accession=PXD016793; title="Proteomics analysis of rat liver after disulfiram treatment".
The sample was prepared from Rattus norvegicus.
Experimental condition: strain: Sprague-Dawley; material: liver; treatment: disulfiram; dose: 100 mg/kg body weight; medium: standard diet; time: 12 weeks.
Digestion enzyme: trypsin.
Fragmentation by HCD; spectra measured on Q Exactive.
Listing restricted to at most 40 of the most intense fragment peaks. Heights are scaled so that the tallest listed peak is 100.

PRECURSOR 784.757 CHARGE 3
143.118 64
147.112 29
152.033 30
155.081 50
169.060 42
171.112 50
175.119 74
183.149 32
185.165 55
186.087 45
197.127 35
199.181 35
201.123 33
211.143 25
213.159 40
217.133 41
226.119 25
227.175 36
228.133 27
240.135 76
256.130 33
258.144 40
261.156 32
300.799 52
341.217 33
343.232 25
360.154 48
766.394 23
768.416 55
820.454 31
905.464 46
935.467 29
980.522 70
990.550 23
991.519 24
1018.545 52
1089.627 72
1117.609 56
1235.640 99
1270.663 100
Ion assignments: {"y1": 175.119, "y8": 980.522, "y11": 1235.640, "y18 2+": 991.519, "b3": 258.144, "b9": 905.464, "b10": 1018.545, "b11": 1117.609, "b3-H2O": 240.135, "a11": 1089.627, "PGT internal": 256.130, "PDF internal": 360.154}
Candidate peptides:
1. GTVLLADNVIVPGTPDFLAYVR + a sodium ion in place of a proton (+21.982 Da) (site open) [low, 40%]
Measured neutral mass: 2351.249 Da